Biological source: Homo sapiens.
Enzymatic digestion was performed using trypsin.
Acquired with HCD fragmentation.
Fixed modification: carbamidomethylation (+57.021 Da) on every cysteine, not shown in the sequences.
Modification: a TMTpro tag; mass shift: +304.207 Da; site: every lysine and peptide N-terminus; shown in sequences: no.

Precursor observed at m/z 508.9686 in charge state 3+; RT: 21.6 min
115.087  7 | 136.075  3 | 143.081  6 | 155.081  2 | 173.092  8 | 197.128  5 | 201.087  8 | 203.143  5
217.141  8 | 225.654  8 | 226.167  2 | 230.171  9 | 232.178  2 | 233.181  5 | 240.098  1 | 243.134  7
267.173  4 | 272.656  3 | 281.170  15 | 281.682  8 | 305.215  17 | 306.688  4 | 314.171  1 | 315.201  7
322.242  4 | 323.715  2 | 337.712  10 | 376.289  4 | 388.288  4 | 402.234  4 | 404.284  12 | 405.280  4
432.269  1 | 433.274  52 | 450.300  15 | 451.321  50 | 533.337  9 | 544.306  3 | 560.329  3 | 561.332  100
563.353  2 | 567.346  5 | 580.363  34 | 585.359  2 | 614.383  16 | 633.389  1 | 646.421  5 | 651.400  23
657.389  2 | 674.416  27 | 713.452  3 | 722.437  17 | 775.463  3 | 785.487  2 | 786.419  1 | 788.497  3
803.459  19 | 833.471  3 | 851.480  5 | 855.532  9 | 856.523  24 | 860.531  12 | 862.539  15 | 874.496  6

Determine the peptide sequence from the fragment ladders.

The precursor at m/z 508.9686, charge 3+, has a neutral mass of 1523.884 Da.

y ions: C-terminus first, starting mass water plus a proton (19.018):
y1 451.321: +432.303 = K(+304.21)
y2 580.363: +129.042 = E
y3 651.400: +71.037 = A
y4 722.437: +71.037 = A
y5 851.480: +129.043 = E
From the last y ion to the whole peptide (MH+): 673.41 = an unread stretch

From the N-terminus, the b series, with one proton (1.007) as its origin:
b1 433.274: +432.267 = Q with the terminal +304.21
b2 561.332: +128.058 = Q
b3 674.416: +113.084 = L/I
b4 803.459: +129.043 = E
b5 874.496: +71.037 = A
Step from the final b ion to the whole peptide (MH+ - H2O): 632.38 = an unread stretch

Peptide matched to the spectrum: QQLEAAEK, computed mass 1523.880 Da. The ladders do not distinguish L from I.

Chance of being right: 99%
Assigned peaks: 115.087: internal AA-CO | 143.081: internal AA | 173.092: internal EA-CO | 201.087: internal EA | 226.167: y1++ | 243.134: internal LE | 281.682: y2-H2O++ | 305.215: tag ion | 314.171: internal LEA | 405.280: a1 | 433.274: b1 | 451.321: y1 | 533.337: a2 | 544.306: b2-NH3 | 561.332: b2 | 580.363: y2 | 633.389: y3-H2O | 646.421: a3 | 651.400: y3 | 657.389: b3-NH3 | 674.416: b3 | 722.437: y4 | 775.463: a4 | 803.459: b4 | 833.471: y5-H2O | 851.480: y5 | 874.496: b5